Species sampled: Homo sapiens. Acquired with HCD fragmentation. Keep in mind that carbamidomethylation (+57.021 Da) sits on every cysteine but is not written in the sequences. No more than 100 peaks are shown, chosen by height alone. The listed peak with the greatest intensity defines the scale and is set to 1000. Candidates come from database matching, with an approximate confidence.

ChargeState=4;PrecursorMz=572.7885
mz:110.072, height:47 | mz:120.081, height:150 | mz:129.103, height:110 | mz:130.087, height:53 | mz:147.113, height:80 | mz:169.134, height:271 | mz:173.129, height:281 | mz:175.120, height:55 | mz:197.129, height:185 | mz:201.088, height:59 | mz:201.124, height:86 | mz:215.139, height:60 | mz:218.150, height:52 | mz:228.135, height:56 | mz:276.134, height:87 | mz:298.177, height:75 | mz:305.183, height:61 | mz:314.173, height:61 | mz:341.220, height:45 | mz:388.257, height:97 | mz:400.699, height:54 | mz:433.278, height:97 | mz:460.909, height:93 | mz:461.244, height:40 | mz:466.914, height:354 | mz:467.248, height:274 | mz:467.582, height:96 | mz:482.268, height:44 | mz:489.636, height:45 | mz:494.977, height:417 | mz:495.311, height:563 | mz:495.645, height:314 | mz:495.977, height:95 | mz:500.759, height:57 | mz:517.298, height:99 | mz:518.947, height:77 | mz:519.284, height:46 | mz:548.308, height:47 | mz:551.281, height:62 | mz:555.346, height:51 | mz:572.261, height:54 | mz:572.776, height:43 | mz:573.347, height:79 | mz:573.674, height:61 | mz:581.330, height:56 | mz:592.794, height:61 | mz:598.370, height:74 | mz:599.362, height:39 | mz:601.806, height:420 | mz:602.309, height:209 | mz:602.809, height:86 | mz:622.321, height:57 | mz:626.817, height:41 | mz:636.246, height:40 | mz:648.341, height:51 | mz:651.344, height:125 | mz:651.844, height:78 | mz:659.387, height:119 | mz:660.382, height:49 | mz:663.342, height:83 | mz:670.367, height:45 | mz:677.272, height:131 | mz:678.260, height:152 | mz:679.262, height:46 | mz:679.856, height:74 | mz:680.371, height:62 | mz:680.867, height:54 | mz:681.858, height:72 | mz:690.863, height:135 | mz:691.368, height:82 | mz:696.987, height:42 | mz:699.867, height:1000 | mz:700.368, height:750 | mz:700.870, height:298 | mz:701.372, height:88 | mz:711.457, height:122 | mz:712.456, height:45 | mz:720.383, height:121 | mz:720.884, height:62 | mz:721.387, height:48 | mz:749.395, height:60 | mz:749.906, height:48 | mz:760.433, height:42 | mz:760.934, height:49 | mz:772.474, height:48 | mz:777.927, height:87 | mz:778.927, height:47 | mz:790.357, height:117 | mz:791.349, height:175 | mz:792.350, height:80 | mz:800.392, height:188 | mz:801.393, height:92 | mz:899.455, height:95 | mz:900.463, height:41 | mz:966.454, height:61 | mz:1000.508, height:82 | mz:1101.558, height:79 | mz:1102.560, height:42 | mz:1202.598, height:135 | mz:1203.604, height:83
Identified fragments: 110.072 is imm H; 120.081 is imm F; 129.103 is y1-H2O+; 130.087 is y1-NH3+; 147.113 is y1+; 169.134 is int. VP-CO; 173.129 is int. VT-CO; 197.129 is int. VP; 201.088 is int. AE; 201.124 is int. VT; 276.134 is int. FQ; 298.177 is int. PVT; 305.183 is y3+; 314.173 is int. AEI; 400.699 is y7++; 433.278 is y4+; 466.914 is y13+++; 467.248 is y13+++ iso1; 467.582 is y13+++ iso2; 500.759 is y9++; 548.308 is y5+; 551.281 is y10++; 592.794 is y11-H2O++; 601.806 is y11++; 602.309 is y11++ iso1; 602.809 is y11++ iso2; 651.344 is y12++; 651.844 is y12++ iso1; 663.342 is y6+; 678.260 is b5+; 679.262 is b5+ iso1; 690.863 is y13-H2O++; 691.368 is y13-H2O++ iso1; 699.867 is y13++; 700.368 is y13++ iso1; 700.870 is y13++ iso2; 701.372 is y13++ iso3; 749.395 is y14++; 791.349 is b6+; 792.350 is b6+ iso1; 800.392 is y7+; 801.393 is y7+ iso1; 899.455 is y8+; 900.463 is y8+ iso1; 1000.508 is y9+; 1101.558 is y10+; 1102.560 is y10+ iso1; 1202.598 is y11+; 1203.604 is y11+ iso1
ID: [+42.0106]-CFQAEIVPVTTTVHDDKGTK (secure, 99%)
Mods: acetylation on the N-terminus; Calculated mass: 2287.1154 Da; Mass error: +4.1 ppm; Share of listed intensity explained: 63%; Source protein: 3-ketoacyl-CoA thiolase, peroxisomal (ACAA1, P09110); Species: Homo sapiens; Measured neutral mass: 2287.125 Da; Stretches of unproven order: C1-E5, G18-T19